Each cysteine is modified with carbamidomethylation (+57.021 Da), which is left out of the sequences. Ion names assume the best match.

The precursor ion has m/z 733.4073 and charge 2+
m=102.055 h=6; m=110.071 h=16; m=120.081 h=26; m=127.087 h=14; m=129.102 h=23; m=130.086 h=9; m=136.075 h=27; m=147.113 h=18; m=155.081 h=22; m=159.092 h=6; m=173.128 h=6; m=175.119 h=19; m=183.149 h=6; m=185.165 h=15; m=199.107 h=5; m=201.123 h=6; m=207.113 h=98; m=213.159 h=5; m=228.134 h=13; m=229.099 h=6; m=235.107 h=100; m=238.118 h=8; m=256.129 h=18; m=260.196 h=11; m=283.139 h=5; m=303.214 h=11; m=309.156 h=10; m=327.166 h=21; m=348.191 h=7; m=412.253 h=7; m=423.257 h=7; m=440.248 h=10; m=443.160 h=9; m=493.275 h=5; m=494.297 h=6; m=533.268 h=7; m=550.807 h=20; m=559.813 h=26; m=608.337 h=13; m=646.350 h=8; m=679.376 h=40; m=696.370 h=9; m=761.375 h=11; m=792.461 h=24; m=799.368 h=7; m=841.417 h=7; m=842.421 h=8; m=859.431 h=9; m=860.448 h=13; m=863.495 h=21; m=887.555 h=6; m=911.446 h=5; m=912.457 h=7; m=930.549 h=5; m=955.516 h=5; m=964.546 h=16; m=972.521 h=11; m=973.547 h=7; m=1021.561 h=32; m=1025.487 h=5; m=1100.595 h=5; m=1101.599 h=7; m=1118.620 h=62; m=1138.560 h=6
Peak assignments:
120.08,imm F
127.09,internal PG-CO
129.10,y1-H2O+
130.09,y1-NH3+
136.08,imm Y
147.11,y1+
155.08,internal PG
207.11,a2+
235.11,b2+
238.12,internal PGT-H2O
256.13,internal PGT
260.20,y2+
327.17,internal PGTA
348.19,b3+
423.26,y3+
440.25,internal PGTAI
494.30,y4+
550.81,y11-H2O++
559.81,y11++
608.34,y5+
679.38,y6+
792.46,y7+
863.50,y8+
964.55,y9+
972.52,b10+
1021.56,y10+
1101.60,y11-NH3+
1118.62,y11+
Proposed peptide: SFLPGTAIANAYIK
Assignment confidence: high
Molecular formula: C69H108N16O19; Monoisotopic mass: 1464.7977 Da; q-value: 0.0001; Source protein: NTR domain-containing protein (DPMN_128611, A0A9D4JWL6); Precursor neutral mass: 1464.800 Da; Residues the ladder does not order: S1-F2

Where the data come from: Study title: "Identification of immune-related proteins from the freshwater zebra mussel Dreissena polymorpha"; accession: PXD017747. The sample was taken from Dreissena polymorpha. Protease for the digest: trypsin. Data were collected on Q Exactive HF.